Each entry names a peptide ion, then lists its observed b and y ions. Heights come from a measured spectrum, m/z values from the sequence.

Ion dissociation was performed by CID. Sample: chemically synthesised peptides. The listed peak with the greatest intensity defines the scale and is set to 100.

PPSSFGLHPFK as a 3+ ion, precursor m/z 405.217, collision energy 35
147.113 8 y1
195.113 3 b2
196.121 3 y3++
264.650 29 y4++
282.145 2 b3
294.181 7 y2
321.192 3 y5++
349.703 8 y6++
369.177 7 b4
391.234 100 y3
412.208 23 b8++
423.237 6 y7++
460.735 3 b9++
466.753 7 y8++
510.269 43 y9++
516.245 4 b5
528.293 16 y4
534.269 16 b10++
573.267 15 b6
641.377 3 y5
686.351 42 b7
698.398 11 y6
823.410 8 b8
845.467 3 y7
920.462 1 b9
932.499 6 y8
1019.531 3 y9

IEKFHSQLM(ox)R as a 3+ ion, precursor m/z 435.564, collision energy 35
175.119 3 y1
218.123 1 y3++
243.134 17 b2
282.152 1 y4++
322.154 2 y2
325.668 7 y5++
328.182 5 b5++
371.229 13 b3
371.698 13 b6++
394.198 7 y6++
435.238 1 y3
435.727 1 b7++
467.732 19 y7++
492.269 2 b8++
518.297 2 b4
531.779 81 y8++
563.297 6 y4
565.787 4 b9++
596.301 100 y9++
650.329 8 y5
655.356 8 b5
742.388 1 b6
787.388 1 y6
870.447 1 b7
934.456 2 y7

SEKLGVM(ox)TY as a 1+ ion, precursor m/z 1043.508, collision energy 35
345.177 4 b3
430.164 6 y3
458.261 29 b4
515.282 13 b5
529.233 3 y4
586.254 14 y5
614.351 100 b6
699.338 35 y6
761.386 31 b7
827.433 60 y7
862.434 62 b8
956.476 1 y8

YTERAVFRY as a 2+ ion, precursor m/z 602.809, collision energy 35
182.081 1 y1
265.118 1 b2
311.153 1 b5++
328.182 1 y5++
338.182 1 y2
394.161 1 b3
406.232 13 y6++
434.222 1 b7++
470.754 1 y7++
485.251 3 y3
512.272 16 b8++
521.277 100 y8++
550.262 4 b4
584.319 4 y4
621.299 1 b5
655.356 6 y5
720.367 5 b6
811.457 1 y6
867.436 5 b7
940.500 1 y7
1023.537 1 b8

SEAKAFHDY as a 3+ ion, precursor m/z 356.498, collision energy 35
182.081 3 y1
208.611 1 b4++
217.082 15 b2
244.129 1 b5++
288.119 1 b3
291.121 1 y4++
297.108 3 y2
317.663 1 b6++
326.640 2 y5++
386.193 2 b7++
390.687 2 y6++
416.214 1 b4
426.206 100 y7++
434.167 2 y3
443.706 11 b8++
487.251 1 b5
490.727 12 y8++
581.235 1 y4
634.320 1 b6
652.273 3 y5
771.378 1 b7
780.367 1 y6

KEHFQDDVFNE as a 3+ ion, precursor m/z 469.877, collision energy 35
148.060 5 y1
198.106 1 b3++
258.145 1 b2
262.103 8 y2
271.640 1 b4++
335.669 1 b5++
393.182 3 b6++
395.204 1 b3
409.172 2 y3
450.696 3 b7++
500.230 100 b8++
508.240 1 y4
542.272 1 b4
573.764 53 b9++
623.267 3 y5
630.786 56 b10++
640.265 1 y10++
670.331 1 b5
738.294 1 y6
785.358 1 b6
866.353 1 y7
900.385 1 b7
999.453 1 b8
1146.521 1 b9

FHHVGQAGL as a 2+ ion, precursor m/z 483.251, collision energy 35
132.102 1 y1
189.123 10 y2
260.160 9 y3
261.135 1 b4++
285.135 16 b2
289.645 1 b5++
353.675 10 b6++
388.219 4 y4
389.193 63 b7++
409.717 14 y8++
417.704 100 b8++
422.194 13 b3
445.241 11 y5
521.262 17 b4
544.309 8 y6
578.283 6 b5
681.368 15 y7
706.342 24 b6
777.379 17 b7
818.427 2 y8
834.401 8 b8

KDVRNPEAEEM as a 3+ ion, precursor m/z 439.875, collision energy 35
150.058 11 y1
172.102 1 b3++
244.129 1 b2
250.153 1 b4++
279.101 2 y2
307.174 1 b5++
343.198 1 b3
355.701 1 b6++
408.144 1 y3
420.222 3 b7++
455.741 3 b8++
479.181 1 y4
488.214 1 y8++
499.299 1 b4
520.262 25 b9++
537.748 1 y9++
584.783 100 b10++
608.223 1 y5
613.342 1 b5
705.276 1 y6
819.319 1 y7
839.437 1 b7
910.474 1 b8
1039.517 1 b9

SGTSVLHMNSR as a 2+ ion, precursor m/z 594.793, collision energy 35
175.119 1 y1
246.108 3 b3
262.151 3 y2
322.650 5 y5++
333.140 2 b4
376.194 15 y3
379.192 7 y6++
407.200 1 b8++
428.727 4 y7++
432.209 6 b5
464.221 1 b9++
472.243 22 y8++
507.234 41 y4
522.766 17 y9++
545.293 6 b6
551.277 7 y10++
644.293 100 y5
682.352 19 b7
757.377 91 y6
813.392 9 b8
856.446 15 y7
927.435 4 b9
943.478 8 y8
1014.467 2 b10
1044.526 1 y9
1101.547 1 y10

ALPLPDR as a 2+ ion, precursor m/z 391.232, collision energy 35
175.119 1 y1
185.128 5 b2
282.181 1 b3
290.146 1 y2
299.171 100 y5++
355.713 1 y6++
387.199 1 y3
395.265 1 b4
492.318 1 b5
500.283 1 y4
597.336 17 y5
607.345 1 b6
710.420 1 y6

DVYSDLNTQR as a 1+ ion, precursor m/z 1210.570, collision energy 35
378.166 1 b3
404.225 1 y3
465.198 1 b4
518.268 2 y4
580.225 2 b5
631.352 81 y5
693.309 3 b6
746.379 3 y6
807.352 1 b7
833.411 2 y7
908.400 2 b8
996.474 4 y8
1036.458 1 b9
1095.543 100 y9